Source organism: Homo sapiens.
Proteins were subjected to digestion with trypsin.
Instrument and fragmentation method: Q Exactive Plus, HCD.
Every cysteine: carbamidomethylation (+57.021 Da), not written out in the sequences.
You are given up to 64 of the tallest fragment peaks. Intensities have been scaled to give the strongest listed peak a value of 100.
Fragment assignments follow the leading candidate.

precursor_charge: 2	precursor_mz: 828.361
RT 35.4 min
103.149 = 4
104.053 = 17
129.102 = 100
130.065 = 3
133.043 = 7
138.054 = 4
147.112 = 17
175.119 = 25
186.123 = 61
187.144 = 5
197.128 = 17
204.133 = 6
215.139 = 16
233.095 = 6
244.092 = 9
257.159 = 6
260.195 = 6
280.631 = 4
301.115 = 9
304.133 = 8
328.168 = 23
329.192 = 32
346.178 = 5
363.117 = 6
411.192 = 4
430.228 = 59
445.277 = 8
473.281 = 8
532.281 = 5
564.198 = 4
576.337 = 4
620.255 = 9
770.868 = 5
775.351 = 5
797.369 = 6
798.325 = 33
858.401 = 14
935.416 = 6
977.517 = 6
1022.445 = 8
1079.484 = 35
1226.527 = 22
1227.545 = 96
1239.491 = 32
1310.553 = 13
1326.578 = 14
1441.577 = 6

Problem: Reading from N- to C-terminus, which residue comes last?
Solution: That is lysine (K).

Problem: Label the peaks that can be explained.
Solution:
ion	m/z
y1 +K	147.11
y2 +L	260.20
y4 +NA	445.28
y8	935.42
y9 +S	1022.45
y10 +G	1079.48
y11 +C	1239.49
y11++	620.26
y12 +A	1310.55
y13 +M	1441.58
b2 +IT	215.14
b3 +M	346.18
y1-H2O	129.10
b2-H2O	197.13
b3-H2O	328.17
a2	187.14
TMA internal	304.13
MAC internal	363.12
imm(M)	104.05
imm(C(cam))	133.04

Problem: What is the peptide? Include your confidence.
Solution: ITMACGSCSNENALK
Match confidence: 0.99
Could also be: none close